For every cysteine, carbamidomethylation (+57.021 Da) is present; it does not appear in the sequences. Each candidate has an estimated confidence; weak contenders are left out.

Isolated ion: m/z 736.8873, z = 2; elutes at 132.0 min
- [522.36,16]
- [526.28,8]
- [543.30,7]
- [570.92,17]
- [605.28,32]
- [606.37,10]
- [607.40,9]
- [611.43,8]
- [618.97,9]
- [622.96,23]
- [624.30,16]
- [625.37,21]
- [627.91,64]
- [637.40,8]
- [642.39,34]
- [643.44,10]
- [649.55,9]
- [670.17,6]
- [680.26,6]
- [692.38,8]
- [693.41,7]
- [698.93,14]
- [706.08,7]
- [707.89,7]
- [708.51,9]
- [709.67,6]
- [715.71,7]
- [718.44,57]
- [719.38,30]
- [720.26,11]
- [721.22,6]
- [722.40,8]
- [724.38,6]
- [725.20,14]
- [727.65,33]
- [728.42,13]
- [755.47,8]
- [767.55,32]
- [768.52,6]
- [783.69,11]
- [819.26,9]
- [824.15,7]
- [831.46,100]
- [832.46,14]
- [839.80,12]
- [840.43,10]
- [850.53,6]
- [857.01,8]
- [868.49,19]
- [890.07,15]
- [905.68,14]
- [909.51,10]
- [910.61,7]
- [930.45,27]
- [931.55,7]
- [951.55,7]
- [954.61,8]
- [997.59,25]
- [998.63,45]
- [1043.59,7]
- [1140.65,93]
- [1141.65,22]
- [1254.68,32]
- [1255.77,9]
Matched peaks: y9++ = 522.36 | b5-NH3 = 526.28 | b5 = 543.30 | y10++ = 570.92 | y5 = 605.28 | y5 M+1 = 606.37 | b6-H2O = 624.30 | b6-NH3 = 625.37 | y11++ = 627.91 | b6 = 642.39 | b6 M+1 = 643.44 | y6 = 718.44 | y6 M+1 = 719.38 | parent-H2O++ = 727.65 | b7 = 755.47 | y7 = 831.46 | y7 M+1 = 832.46 | b8-H2O = 850.53 | b8 = 868.49 | y8 = 930.45 | y8 M+1 = 931.55 | y9 = 1043.59 | y10 = 1140.65 | y10 M+1 = 1141.65 | y11 = 1254.68 | y11 M+1 = 1255.77
Proposed sequence: SMNPLVLIDEVDK, 0.99
Modifications: none
Molecular formula: C64H109N15O22S
Share of listed intensity explained: 62%
Cleavages seen: 7 of 12
Observed mass: 1471.760 Da
Order taken from the database: S1-M2, D9-K13

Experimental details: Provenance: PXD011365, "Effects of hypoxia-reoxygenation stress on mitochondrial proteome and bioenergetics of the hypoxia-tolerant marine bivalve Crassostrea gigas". The sample was obtained from Magallana gigas. Experimental condition: material: gill mitochondria; extract: phosphoprotein-enriched mitochondrial proteins. The protease used was trypsin. Peptide fragmentation: CID. Fragment m/z values are accurate only to about 0.5.